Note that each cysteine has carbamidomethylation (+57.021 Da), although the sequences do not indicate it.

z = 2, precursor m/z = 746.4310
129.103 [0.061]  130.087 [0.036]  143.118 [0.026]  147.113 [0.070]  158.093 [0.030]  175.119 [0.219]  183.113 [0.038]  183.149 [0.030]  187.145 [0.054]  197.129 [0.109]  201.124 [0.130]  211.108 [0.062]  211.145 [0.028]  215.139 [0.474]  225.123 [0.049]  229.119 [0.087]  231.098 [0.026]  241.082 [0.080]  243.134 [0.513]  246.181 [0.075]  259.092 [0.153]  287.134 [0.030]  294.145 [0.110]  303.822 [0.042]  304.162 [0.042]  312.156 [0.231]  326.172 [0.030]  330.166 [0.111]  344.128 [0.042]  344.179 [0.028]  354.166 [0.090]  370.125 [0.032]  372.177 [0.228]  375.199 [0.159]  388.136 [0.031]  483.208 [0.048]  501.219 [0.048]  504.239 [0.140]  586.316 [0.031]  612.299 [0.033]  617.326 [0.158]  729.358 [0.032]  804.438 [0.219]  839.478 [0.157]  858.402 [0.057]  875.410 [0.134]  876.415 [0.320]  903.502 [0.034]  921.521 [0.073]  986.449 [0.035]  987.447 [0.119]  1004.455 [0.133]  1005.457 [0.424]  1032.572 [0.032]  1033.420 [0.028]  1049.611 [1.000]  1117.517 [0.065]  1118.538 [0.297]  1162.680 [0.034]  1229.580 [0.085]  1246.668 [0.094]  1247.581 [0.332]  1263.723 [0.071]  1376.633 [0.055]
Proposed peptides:
* EVTLPLPRPQDVK (secure)
Modifications: none
Matched intensity: 29%
Backbone bonds with an ion: 7 of 12
Source protein: Collagen alpha-1(XII) chain (Col12a1, Q60847)
Location: 1561-1573
Measured neutral mass: 1490.847 Da
Residues whose order the peaks leave open: E1-V2, P5-L6, P7-R8, P9-D11
Interpreted peaks: y(1) (147.113), y(2) (246.181), y(5) (586.316), y(7) (839.478), y(9) (1049.611), y(10) (1162.680), y(11) (1263.723), b(2) (229.119), b(3) (330.166), b(11) (1246.668), y(1)-H2O (129.103), y(1)-NH3 (130.087), y(3)-NH3 (344.179), y(9)-NH3 (1032.572), b(2)-H2O (211.108), b(3)-H2O (312.156), a(2) (201.124)
Apparently also in the isolation window: IEELEEEIEAER [z=2] - y(1) (175.119), b(2) (243.134), y(2) (304.162), b(3) (372.177), y(3) (375.199), y(4) (504.239), y(5) (617.326), y(7) (875.410), y(8) (1004.455)

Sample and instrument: Sample origin: Mus musculus. Sample details: strain: C57BL/6; material: knee joint cartilage; health: osteoarthritis (anterior cruciate ligament transection). Digestion was done with trypsin. Acquisition was done on Q Exactive HF.